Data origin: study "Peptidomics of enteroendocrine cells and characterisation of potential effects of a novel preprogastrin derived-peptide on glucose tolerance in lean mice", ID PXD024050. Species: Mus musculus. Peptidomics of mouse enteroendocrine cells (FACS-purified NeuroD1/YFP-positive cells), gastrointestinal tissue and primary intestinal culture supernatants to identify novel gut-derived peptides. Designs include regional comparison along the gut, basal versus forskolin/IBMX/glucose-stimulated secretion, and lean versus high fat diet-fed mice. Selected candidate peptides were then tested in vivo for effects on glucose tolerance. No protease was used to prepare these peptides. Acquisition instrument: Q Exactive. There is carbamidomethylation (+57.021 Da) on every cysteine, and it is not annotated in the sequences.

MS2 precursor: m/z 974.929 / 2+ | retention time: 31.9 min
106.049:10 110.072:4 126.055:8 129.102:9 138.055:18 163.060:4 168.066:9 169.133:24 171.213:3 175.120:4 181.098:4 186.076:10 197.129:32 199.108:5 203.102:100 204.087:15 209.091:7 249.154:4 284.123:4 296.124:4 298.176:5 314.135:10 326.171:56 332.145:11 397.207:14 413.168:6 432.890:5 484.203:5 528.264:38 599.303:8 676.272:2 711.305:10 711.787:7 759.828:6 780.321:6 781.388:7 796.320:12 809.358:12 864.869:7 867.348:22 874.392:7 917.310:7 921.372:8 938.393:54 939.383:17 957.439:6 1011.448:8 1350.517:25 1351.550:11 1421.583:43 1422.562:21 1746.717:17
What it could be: {"GATENGHEAAPEGEAPVEPS": "probable"}
Modified residues: none
Chemical formula: C80H121N23O34
Intensity explained: 67%
Backbone bonds with an ion: 9 of 19
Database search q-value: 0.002
From protein: Heterogeneous nuclear ribonucleoprotein A/B (Hnrnpab, Q99020)
Observed mass: 1947.843 Da
Order taken from the database: G1-E8, P11-E14
Fragment matches: y1 106.049; imm H 110.072; int. PV-CO 169.133; int. PV 197.129; y2 203.102; int. PEG 284.123; y3-H2O 314.135; int. PVE 326.171; y3 332.145; int. EAPV 397.207; int. PEGE 413.168; int. PEGEA 484.203; y5 528.264; y6 599.303; b15^2 711.305; b16^2 759.828; b8 796.320; b17^2 809.358; b18-H2O^2 864.869; b9 867.348; b10-NH3 921.372; b10 938.393; y10 1011.448; b15 1421.583